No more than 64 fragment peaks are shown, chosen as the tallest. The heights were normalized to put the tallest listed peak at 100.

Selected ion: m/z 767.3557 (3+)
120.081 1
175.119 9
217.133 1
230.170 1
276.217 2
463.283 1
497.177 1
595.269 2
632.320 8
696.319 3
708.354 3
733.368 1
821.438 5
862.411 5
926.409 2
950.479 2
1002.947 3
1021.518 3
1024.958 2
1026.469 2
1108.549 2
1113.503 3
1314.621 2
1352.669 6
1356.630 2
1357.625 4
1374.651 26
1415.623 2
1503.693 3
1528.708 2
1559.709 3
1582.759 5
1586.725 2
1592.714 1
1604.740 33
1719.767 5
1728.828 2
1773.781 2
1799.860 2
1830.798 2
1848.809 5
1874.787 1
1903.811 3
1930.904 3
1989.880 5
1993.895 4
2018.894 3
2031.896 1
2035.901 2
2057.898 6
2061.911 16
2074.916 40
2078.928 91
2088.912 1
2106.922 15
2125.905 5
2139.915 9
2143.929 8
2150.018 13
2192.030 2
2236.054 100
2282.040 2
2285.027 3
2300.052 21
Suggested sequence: [TMTpro]-M[Oxidation]EDTEPFSAELLSAMMR plus a sodium ion in place of a proton (+21.982 Da), site not determined
Certainty: 0.90
Next best: none close
Taxon: Rattus norvegicus; Observed mass: 2299.045 Da
Ions assigned: immonium F 120.08 | y1 175.12 | y5 595.27 | b3-CH4SO 632.32 | b3 696.32 | y6 708.35 | b4-CH4SO 733.37 | y7 821.44 | y8 950.48 | y9 1021.52 | y10 1108.55 | y12 1352.67 | b10-CH4SO 1415.62 | y13 1503.69 | b11-CH4SO 1528.71 | y14-H2O 1586.73 | b11 1592.71 | y14 1604.74 | y15 1719.77 | b13-CH4SO 1728.83 | b14-CH4SO 1799.86 | y16-H2O 1830.80 | y16 1848.81 | b15-CH4SO 1930.90 | parent 2300.05

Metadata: The sample derives from Rattus norvegicus. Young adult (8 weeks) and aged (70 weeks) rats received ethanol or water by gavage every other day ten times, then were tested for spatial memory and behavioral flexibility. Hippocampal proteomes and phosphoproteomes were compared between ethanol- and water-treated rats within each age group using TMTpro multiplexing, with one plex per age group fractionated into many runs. Enzymatic digestion was performed using trypsin. Acquired on Q Exactive HF.